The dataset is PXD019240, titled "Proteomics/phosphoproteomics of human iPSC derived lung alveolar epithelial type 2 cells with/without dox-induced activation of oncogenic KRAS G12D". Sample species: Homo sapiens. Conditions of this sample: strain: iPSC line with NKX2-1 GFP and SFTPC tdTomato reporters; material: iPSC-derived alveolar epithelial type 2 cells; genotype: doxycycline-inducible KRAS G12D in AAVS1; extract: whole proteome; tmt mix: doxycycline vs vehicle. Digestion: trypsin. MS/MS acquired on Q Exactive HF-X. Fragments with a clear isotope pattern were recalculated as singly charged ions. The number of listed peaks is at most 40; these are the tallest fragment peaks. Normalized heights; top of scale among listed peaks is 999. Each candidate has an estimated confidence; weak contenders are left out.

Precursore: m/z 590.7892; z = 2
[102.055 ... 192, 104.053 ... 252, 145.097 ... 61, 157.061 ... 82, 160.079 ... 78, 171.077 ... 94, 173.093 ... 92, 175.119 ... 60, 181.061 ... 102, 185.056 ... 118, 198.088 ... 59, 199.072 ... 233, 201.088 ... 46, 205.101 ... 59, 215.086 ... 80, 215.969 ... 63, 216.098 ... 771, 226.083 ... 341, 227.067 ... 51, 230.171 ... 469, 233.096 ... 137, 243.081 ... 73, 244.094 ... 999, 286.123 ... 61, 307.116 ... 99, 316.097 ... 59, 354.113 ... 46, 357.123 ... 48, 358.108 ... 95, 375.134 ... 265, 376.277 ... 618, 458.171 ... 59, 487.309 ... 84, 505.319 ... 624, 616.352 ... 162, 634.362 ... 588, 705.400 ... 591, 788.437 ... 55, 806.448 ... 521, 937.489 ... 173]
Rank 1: NEMTAEEK[TMT6plex]
Confidence: 0.99
Modifications: a TMT 6/10/11-plex tag on K8 | Elemental formula: C45[13C]4H82N11[15N]O19S | Monoisotopic mass: 1179.5644 Da | Mass error: -0.5 ppm | Explained intensity: 86% | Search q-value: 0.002 | Source protein: FACT complex subunit SPT16 (SUPT16H, Q9Y5B9) | Location: 466-473 | Precursor neutral mass: 1179.564 Da
Peak annotations:
102.055: Imm-E
104.053: Imm-M
145.097: int(TA-CO)
173.093: int(TA)
201.088: int(AE)
205.101: int(MT-CO)
215.086: int(MT-H2O)
216.098: a2
226.083: b2-H2O
227.067: b2-NH3
230.171: whole tag
233.096: int(MT)
244.094: b2
357.123: b3-H2O
358.108: b3-NH3
375.134: b3
376.277: y1
458.171: b4-H2O
487.309: y2-H2O
505.319: y2
616.352: y3-H2O
634.362: y3
705.400: y4
788.437: y5-H2O
806.448: y5
937.489: y6